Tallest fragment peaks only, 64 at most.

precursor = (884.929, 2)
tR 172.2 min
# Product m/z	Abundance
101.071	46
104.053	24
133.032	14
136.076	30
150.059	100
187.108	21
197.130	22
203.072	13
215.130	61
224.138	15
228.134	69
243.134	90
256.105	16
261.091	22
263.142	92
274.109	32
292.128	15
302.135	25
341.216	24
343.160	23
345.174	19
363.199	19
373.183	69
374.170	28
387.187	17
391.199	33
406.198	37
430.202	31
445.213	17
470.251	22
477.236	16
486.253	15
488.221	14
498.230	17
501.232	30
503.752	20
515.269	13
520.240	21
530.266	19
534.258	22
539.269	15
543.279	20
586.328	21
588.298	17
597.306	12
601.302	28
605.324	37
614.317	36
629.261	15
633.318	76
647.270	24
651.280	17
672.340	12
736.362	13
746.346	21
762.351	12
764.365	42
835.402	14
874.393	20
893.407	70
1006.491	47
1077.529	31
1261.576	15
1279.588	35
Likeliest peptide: LEYAGVMELASDVQLM
Estimated probability: 99%
Calculated monoisotopic mass: 1767.8423 Da; Bonds covered: 12 of 15; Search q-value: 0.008; Observed mass: 1767.843 Da; Termini: one end was not made by the enzyme; Order not fixed by the main ion series: L1-E2, V6-M7, S11-D12
Annotation: imm. Q at 101.071, imm. M at 104.053, imm. Y at 136.076, y1 at 150.059, internal VQ at 228.134, b2 at 243.134, internal ME at 261.091, y2 at 263.142, internal YAG at 292.128, internal SDV at 302.135, internal VQL at 341.216, internal DVQ at 343.160, y3-NH3 at 374.170, internal LASD at 387.187, y3 at 391.199, b3 at 406.198, internal MELA at 445.213, b4 at 477.236, b5 at 534.258, b7 at 764.365, b8 at 893.407, b9 at 1006.491, b10 at 1077.529, b12-H2O at 1261.576, b12 at 1279.588

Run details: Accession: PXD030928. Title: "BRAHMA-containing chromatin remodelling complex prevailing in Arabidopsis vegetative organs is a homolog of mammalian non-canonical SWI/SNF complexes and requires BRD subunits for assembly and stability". The material is from Arabidopsis thaliana. The sample: strain: Col-0; extract: GFP-Trap immunoprecipitate, on-bead tryptic digest. The peptides come from proteins digested with trypsin. Mass spectrometer: Orbitrap Exploris 480.